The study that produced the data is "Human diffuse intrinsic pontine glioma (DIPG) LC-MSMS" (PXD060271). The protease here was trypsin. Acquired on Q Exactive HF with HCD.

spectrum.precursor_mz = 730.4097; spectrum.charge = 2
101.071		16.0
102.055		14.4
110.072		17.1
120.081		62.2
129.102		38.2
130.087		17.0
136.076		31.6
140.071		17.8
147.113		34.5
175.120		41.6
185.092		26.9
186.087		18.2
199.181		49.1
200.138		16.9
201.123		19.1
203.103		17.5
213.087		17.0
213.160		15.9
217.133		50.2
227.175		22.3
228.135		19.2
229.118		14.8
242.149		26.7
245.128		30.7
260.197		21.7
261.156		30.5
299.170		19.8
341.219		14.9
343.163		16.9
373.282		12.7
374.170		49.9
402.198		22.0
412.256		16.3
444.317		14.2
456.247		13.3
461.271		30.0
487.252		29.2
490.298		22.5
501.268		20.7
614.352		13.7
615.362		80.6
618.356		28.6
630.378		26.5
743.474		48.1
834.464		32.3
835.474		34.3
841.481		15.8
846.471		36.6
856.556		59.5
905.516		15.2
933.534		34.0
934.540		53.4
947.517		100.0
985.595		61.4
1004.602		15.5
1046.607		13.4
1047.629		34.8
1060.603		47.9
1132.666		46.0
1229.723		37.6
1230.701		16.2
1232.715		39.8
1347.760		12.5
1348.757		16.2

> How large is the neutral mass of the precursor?
The m/z less the proton mass (1.00728), all multiplied by 2, is 1458.805 Da.

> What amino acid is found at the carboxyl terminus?
It is lysine (K).

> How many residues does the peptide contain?
Its length is 12 residues.

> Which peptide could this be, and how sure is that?
ETPFELIE[Carbamidomethyl]ALLK - 0.90

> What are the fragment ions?
102.055	a1
120.081	F immonium
129.102	y1-H2O
130.087	y1-NH3
147.113	y1
203.103	a2
213.087	b2-H2O
260.197	y2
373.282	y3
374.170	int(PFE)
444.317	y4
615.362	y10++
630.378	y5
743.474	y6
856.556	y7
985.595	y8
1132.666	y9
1229.723	y10

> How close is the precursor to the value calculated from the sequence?
Using the theoretical m/z of 730.4058, one obtains an error of +5.4 ppm.

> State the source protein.
ATP-dependent RNA helicase A (DHX9, Q08211), residues 631 to 642.

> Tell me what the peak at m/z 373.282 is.
mz=373.282; ion=y3; description=the last 3 residues (LLK), charge 1+